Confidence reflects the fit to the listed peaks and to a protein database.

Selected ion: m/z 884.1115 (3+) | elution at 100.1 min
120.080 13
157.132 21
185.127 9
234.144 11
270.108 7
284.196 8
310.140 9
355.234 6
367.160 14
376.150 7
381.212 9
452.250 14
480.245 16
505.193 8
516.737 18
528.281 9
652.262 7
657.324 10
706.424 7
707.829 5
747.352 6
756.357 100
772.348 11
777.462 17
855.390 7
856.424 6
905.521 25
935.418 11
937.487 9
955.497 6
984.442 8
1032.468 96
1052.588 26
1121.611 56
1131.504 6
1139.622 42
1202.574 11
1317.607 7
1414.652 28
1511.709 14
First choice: AIVALTHAQFSPPDGLPYDEFFSK (confidence 99%)
Theoretical neutral mass: 2649.3115 Da
Mass error: +0.4 ppm
From protein: Translocase of chloroplast 34 (TOC34, Q41009)
Organism: Pisum sativum
Annotated peaks:
imm(F): 120.080
a2: 157.132
b2: 185.127
y2: 234.144
int PDG: 270.108
b3: 284.196
int PPD: 310.140
b4: 355.234
int PPDG: 367.160
int PYD: 376.150
y3: 381.212
int PPDGL: 480.245
int PYDE: 505.193
y8^2: 516.737
y4: 528.281
int PYDEF: 652.262
y5: 657.324
b7: 706.424
y12^2: 707.829
y13-18^2: 747.352
y13^2: 756.357
y6: 772.348
b8: 777.462
b9: 905.521
y7: 935.418
y8: 1032.468
b10: 1052.588
b11-18: 1121.611
b11: 1139.622
y10: 1202.574
y11: 1317.607
y12: 1414.652
y13: 1511.709

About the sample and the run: Taxonomy: Lathyrus oleraceus. Conditions of this sample: material: chloroplast membrane fraction; extract: sucrose gradient membrane fraction, in-gel tryptic digest. Protease used: trypsin. Tandem mass spectra were obtained on Orbitrap Eclipse.